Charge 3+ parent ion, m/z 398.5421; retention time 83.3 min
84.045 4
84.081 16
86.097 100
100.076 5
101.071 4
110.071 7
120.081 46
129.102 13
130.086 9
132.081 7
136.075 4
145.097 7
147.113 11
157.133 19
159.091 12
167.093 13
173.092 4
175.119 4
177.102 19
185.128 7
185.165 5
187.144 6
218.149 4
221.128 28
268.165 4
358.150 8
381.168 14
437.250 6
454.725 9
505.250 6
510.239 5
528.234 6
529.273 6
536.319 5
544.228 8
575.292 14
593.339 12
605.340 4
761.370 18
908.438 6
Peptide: LATFWH(cam)YAK (prob. 0.75)
Measured neutral mass: 1192.604 Da
What each peak is:
84.081  imm. K-NH3
86.097  imm. L/I
110.071  imm. H
120.081  imm. F
129.102  y1-H2O
130.086  y1-NH3
136.075  imm. Y
145.097  internal AT-CO
147.113  y1
157.133  a2
159.091  imm. W
173.092  internal AT
185.128  b2
218.149  y2
268.165  b3-H2O
358.150  internal H(cam)Y
381.168  internal WH(cam)
454.725  y6²⁺
505.250  y7²⁺
528.234  internal FWH(cam)
544.228  internal WH(cam)Y
575.292  y4
761.370  y5
908.438  y6

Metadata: The origin of the sample is Mus musculus. Protein cleavage by trypsin. Note that the data were acquired on Q Exactive Plus with HCD fragmentation.